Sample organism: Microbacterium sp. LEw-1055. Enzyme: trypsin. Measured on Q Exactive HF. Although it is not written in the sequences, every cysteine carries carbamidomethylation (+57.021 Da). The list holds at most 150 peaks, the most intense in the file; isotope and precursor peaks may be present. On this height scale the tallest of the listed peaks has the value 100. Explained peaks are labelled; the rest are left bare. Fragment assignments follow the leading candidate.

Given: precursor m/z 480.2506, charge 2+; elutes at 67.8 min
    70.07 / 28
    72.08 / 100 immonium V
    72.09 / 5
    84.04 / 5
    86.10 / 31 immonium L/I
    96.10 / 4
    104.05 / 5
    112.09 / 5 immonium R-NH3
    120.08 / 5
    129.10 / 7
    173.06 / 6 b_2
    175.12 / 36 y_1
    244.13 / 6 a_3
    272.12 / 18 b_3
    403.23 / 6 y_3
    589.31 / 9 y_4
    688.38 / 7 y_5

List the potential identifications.
DGVVWIDR [secure]

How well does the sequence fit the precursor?
Against the calculated m/z of 480.2509, the error is -0.6 ppm.